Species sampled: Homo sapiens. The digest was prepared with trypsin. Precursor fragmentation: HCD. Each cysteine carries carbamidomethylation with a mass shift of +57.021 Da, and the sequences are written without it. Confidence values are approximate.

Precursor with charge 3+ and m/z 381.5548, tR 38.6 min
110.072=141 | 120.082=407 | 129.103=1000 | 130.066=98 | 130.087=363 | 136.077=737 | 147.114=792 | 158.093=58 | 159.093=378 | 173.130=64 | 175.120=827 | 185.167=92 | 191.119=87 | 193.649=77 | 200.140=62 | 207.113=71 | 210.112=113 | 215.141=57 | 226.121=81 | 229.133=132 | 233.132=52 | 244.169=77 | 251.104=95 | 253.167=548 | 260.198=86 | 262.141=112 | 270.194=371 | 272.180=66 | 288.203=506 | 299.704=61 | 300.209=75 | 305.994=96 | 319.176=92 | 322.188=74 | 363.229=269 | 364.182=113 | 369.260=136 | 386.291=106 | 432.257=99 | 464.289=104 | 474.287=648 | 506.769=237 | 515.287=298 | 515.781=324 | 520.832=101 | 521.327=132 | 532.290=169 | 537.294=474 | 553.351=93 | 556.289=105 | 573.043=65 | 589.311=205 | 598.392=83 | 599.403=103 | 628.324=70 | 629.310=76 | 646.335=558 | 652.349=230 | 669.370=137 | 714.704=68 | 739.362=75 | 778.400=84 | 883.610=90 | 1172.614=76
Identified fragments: 158.093 -> y1-NH3, 159.093 -> immonium W, 175.120 -> y1, 229.133 -> y3-NH3²⁺, 253.167 -> b2-NH3, 270.194 -> b2, 288.203 -> y2, 369.260 -> b3, 474.287 -> y3, 506.769 -> y8-NH3²⁺, 515.287 -> y8²⁺, 589.311 -> y4, 628.324 -> y5-H2O, 629.310 -> y5-NH3, 646.335 -> y5, 652.349 -> b6-NH3, 669.370 -> b6
Candidates:
1. IRVQGDWIR | 0.99
Modified residues: none
Monoisotopic mass: 1141.6356 Da
Precursor error: +6.1 ppm
Cleavages seen: 8 of 8
Source protein: Inositol polyphosphate 5-phosphatase OCRL (OCRL, Q01968)
Location: 84-92